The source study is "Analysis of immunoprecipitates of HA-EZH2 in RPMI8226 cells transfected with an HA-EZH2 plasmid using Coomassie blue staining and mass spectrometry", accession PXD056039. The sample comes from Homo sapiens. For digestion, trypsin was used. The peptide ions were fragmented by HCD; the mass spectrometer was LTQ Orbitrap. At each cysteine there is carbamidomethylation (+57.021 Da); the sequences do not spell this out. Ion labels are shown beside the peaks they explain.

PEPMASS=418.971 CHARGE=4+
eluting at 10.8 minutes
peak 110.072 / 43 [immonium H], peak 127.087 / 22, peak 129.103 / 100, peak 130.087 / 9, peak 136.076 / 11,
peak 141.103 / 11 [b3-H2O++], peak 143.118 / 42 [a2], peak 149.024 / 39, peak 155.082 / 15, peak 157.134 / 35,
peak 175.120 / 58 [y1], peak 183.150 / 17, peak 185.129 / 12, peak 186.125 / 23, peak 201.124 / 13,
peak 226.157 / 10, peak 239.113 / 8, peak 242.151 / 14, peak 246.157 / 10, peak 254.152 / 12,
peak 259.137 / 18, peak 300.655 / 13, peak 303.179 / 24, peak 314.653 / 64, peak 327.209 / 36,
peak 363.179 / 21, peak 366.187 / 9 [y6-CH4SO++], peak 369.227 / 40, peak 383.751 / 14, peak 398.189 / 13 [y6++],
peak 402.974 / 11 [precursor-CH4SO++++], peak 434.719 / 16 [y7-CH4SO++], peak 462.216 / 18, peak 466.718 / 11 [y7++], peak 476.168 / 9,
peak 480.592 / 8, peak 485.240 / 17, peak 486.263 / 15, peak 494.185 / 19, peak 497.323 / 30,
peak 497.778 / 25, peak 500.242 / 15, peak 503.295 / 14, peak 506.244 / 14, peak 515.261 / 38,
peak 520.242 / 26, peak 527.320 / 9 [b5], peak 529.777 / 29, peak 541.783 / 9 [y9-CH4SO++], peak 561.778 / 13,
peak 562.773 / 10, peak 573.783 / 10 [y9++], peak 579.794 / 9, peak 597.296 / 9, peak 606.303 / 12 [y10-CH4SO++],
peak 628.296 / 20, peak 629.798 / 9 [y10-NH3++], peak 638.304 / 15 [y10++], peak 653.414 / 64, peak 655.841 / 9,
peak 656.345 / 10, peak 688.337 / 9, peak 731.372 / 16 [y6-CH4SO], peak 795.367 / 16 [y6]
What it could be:
#1 GLKVEITHCGQM(ox)KR (probable, 90%)
Modifications: oxidation on M12; Calculated mass: 1671.8549 Da; Explained intensity: 24%; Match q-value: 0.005; Measured neutral mass: 1671.855 Da; Stretches of unproven order: G1-V4, I6-T7, C9-K13